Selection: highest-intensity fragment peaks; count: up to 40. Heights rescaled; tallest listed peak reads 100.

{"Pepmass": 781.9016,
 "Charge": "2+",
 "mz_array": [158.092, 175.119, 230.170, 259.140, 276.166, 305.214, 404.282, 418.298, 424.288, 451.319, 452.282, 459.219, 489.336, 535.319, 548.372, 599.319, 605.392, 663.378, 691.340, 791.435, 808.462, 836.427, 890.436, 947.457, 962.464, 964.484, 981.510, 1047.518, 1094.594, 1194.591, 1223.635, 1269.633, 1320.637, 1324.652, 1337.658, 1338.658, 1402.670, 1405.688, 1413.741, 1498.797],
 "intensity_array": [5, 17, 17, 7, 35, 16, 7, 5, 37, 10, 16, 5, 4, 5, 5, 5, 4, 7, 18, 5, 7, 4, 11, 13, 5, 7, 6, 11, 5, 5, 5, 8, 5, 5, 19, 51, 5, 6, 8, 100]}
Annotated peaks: 175.12 (y1 +R), 276.17 (y2 +T), 836.43 (y6), 964.48 (y7 +Q), 452.28 (b1 +(+304.21)-F), 599.32 (b2 +M(+15.99)), 158.09 (y1-NH3), 259.14 (y2-NH3), 691.34 (y5-NH3), 947.46 (y7-NH3), 1047.52 (y8-CH4SO), 535.32 (b2-CH4SO), 663.38 (b3-CH4SO), 791.44 (b4-CH4SO), 981.51 (b5-CH4SO), 1094.59 (b6-CH4SO), 1223.64 (b7-CH4SO), 1269.63 (b7-H2O), 424.29 (a1), 305.21 (intact tag)
First choice: (+304.21)-FM(+15.99)QQW(+3.99)LETR (85%)
Mods: a TMTpro tag on the N-terminus, oxidation on M2 and oxidation to kynurenine on W5 | Molecular formula: C63[13C]7H108N16[15N]2O20S | Calculated mass: 1561.7884 Da | Share of listed intensity explained: 45% | Cleavages seen: 5 of 8 | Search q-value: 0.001 | Neutral mass: 1561.789 Da

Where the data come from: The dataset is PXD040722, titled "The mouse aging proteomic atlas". The sample was sourced from Mus musculus. Conditions of this sample: strain: C57BL/6J; genotype: wild type; mixed in run: ages 6, 15, 24 and 30 months. Digestion protease: trypsin. Acquisition was done on Orbitrap Fusion Lumos.